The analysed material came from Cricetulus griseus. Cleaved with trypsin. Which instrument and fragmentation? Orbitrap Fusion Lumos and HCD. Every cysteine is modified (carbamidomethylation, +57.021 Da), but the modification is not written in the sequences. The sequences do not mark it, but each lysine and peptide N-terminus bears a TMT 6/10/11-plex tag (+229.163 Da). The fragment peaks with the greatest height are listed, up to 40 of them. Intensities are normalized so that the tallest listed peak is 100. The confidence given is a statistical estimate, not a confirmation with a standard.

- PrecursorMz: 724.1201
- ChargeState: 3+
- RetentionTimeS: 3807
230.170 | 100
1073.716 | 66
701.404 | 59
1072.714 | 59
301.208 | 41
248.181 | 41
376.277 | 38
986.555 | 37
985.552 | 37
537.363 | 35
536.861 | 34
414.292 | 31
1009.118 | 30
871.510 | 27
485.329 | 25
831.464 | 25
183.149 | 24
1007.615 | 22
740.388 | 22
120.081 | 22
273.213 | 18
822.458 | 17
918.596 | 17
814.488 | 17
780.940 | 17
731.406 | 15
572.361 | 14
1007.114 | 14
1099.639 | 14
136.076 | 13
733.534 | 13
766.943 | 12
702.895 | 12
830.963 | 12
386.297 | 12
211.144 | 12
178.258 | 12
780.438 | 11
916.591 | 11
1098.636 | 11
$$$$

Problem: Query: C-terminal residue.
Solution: Lysine, i.e. K.

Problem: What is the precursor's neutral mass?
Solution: First m/z − 1.00728, then × 3: 2169.338 Da.

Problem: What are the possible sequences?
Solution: AIASELGNLPELKK
ID confidence: almost certain

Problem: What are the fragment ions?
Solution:
376.277,y1
733.534,y2
1072.714,y5
536.861,y5²⁺
301.208,b1
414.292,b2
485.329,b3
572.361,b4
701.404,b5
814.488,b6
871.510,b7
985.552,b8
1098.636,b9
273.213,a1
386.297,a2
183.149,internal LP-CO
211.144,internal LP
230.170,whole tag
537.363,y5²⁺ 13C
986.555,b8 13C
1073.716,y5 13C
1099.639,b9 13C

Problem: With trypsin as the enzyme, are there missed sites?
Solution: 1: after K13.